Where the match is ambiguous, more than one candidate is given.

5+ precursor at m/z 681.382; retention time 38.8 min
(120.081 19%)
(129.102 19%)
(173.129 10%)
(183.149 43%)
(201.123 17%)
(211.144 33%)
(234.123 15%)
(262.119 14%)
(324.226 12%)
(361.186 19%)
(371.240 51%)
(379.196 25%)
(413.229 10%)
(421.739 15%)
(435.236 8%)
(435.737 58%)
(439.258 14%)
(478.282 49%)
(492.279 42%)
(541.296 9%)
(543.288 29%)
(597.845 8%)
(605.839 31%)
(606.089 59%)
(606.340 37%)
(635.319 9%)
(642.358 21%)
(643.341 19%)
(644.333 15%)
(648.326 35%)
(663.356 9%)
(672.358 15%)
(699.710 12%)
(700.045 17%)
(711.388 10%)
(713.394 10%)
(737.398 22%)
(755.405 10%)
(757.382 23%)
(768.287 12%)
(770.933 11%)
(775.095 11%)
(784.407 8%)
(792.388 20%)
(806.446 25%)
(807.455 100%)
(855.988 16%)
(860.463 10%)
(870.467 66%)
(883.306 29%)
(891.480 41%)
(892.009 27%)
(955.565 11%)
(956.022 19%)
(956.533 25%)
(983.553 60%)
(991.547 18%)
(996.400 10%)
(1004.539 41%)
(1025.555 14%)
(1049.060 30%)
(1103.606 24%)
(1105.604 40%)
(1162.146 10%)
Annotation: 371.240 y3, 543.288 y5, 713.394 y7, 860.463 y8, 770.933 y14++, 806.446 y15++, 855.988 y16++, 956.022 y18++, 991.547 y19++, 1049.060 y20++, 699.710 y20+++, 1105.604 y21++, 737.398 y21+++, 1162.146 y22++, 775.095 y22+++, 807.455 y23+++, 642.358 b5, 757.382 b6, 379.196 b6++, 870.467 b7, 435.737 b7++, 983.553 b8, 492.279 b8++, 541.296 b14+++, 183.149 int LP-CO, 211.144 int LP, 324.226 int LLP, 439.258 int DLLP, 120.081 Imm-F, 700.045 y20+++ iso1
Suggested sequence: KREVEDLLPLLDAEAVAARPKVEFAVGDPVR
How sure: almost certain
Mods: none
Formula: C152H252N42O46
Share of listed intensity explained: 55%
Backbone bonds with an ion: 17 of 30
From protein: Transcription termination/antitermination protein NusG (nusG, B2UQY7)
Residues: 113-143
Neutral mass: 3401.874 Da

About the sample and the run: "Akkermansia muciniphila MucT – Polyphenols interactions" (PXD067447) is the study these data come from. The sample under study is from Akkermansia muciniphila ATCC BAA-835. Conditions of this sample: strain: MucT (ATCC BAA-835); material: cells; medium: basal medium; treatment: vehicle control; time: 12 h. The digestion used trypsin. Acquisition: HCD on Orbitrap Exploris 480.